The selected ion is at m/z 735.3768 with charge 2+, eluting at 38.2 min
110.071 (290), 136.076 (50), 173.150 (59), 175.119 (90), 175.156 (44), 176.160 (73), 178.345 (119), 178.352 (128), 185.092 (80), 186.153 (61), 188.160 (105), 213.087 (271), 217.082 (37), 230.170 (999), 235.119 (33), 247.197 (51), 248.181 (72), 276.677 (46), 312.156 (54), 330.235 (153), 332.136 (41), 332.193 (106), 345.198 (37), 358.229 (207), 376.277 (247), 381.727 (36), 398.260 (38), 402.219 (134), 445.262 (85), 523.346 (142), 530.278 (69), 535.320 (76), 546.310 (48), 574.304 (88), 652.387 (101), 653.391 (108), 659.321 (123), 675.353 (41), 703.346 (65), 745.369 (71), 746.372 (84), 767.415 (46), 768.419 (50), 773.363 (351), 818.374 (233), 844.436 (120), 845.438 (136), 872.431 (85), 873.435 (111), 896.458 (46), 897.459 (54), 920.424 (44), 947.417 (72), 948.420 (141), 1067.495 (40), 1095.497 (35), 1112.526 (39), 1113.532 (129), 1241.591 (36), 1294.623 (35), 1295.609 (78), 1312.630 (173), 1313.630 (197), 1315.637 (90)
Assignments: [(376.277, "y1 +K(tmt)"), (523.346, "y2 +F"), (652.387, "y3 +E"), (767.415, "y4 +D"), (896.458, "y5 +E"), (1112.526, "y7 +SE"), (358.229, "b1 +(tmt)-Q"), (445.262, "b2 +S"), (574.304, "b3 +E"), (703.346, "b4 +E"), (818.374, "b5 +D"), (947.417, "b6 +E"), (1095.497, "y7-NH3"), (330.235, "a1"), (546.310, "a3"), (675.353, "a4"), (230.170, "cleaved tag")]
Top hit: (tmt)-QSEEDEFK(tmt) (prob. 99%)
Theoretical neutral mass: 1468.7451 Da; Precursor error: -4.1 ppm; Intensity explained: 37%; Bonds covered: 7 of 7; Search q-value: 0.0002; Protein: PALM2-AKAP2 fusion protein (Pakap, O54931); Residues: 69-76; Measured neutral mass: 1468.739 Da

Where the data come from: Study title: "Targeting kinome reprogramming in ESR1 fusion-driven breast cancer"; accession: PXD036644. Organisms in this study: Homo sapiens and Mus musculus. Conditions of this sample: material: patient-derived xenograft tumor; clinical group: ER-positive breast cancer; fraction: 04. Digest: trypsin. Fragmentation: HCD; instrument: LTQ Orbitrap.